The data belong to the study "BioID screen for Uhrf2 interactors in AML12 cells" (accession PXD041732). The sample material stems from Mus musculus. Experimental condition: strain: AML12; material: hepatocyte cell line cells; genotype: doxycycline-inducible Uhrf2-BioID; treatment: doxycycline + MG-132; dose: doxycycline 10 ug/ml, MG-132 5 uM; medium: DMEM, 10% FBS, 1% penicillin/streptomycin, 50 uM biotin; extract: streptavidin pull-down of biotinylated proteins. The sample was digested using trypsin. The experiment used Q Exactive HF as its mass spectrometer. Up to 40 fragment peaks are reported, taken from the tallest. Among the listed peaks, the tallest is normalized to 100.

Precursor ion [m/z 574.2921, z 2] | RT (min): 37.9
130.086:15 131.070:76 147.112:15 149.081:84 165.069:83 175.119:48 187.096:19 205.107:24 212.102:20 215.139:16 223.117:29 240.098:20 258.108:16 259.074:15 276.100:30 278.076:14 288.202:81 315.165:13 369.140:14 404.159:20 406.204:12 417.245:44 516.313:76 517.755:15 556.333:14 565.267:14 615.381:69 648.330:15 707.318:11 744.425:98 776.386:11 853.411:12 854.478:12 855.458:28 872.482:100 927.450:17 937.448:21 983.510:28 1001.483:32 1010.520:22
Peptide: M[Oxidation]QQEVVELR
Confidence: firm
Alternatives: n/a
Modified residues: oxidation on M1
Chemical formula: C47H82N14O17S
Precursor error: -0.6 ppm
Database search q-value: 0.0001
Organism: Mus musculus
Residues the ladder does not order: M1-Q2
Peak identities: y1 at 175.119; y2 at 288.202; y3 at 417.245; y4 at 516.313; y5 at 615.381; y6 at 744.425; y7 at 872.482; b2 at 276.100; b3 at 404.159; y7-H2O at 854.478; y7-NH3 at 855.458; y8-NH3 at 983.510; b2-CH4SO at 212.102; b2-NH3 at 259.074; int(QE-H2O) at 240.098; int(QE) at 258.108